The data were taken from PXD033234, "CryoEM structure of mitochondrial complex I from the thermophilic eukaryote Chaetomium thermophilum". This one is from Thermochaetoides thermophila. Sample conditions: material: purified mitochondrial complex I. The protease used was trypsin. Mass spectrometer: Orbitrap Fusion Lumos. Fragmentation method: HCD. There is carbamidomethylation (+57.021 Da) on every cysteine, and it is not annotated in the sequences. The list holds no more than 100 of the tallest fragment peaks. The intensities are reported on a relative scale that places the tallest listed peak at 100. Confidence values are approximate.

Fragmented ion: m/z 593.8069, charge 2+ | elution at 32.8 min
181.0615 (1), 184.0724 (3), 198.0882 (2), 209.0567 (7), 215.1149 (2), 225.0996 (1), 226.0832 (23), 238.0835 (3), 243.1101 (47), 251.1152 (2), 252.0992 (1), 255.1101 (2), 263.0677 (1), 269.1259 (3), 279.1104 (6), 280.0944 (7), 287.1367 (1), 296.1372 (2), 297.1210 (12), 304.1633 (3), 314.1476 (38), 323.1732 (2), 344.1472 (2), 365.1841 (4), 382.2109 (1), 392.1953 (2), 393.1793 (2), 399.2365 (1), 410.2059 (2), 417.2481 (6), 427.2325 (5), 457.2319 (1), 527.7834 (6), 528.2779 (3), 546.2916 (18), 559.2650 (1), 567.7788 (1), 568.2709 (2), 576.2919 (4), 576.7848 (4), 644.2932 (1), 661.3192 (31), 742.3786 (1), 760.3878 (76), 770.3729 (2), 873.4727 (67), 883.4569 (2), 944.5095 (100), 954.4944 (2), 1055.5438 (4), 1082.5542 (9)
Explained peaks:
304.1633 → y2
417.2481 → y3
546.2916 → y4
661.3192 → y5
760.3878 → y6
873.4727 → y7
944.5095 → y8
243.1101 → b2
314.1476 → b3
427.2325 → b4
770.3729 → b7
883.4569 → b8
287.1367 → y2-NH3
399.2365 → y3-H2O
528.2779 → y4-H2O
644.2932 → y5-NH3
742.3786 → y6-H2O
1055.5438 → y9-NH3
527.7834 → y9-H2O^2
225.0996 → b2-H2O
226.0832 → b2-NH3
296.1372 → b3-H2O
297.1210 → b3-NH3
410.2059 → b4-NH3
215.1149 → a2
344.1472 → int. VDE
457.2319 → int. IVDE
Hits:
* NQAIVDEIER 0.99
Modified residues: none | Molecular formula: C49H83N15O19 | Theoretical neutral mass: 1185.5990 Da | Precursor mass error: +0.2 ppm | Share of listed intensity explained: 86% | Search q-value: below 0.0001 | Protein's organism: Chaetomium thermophilum | Measured neutral mass: 1185.599 Da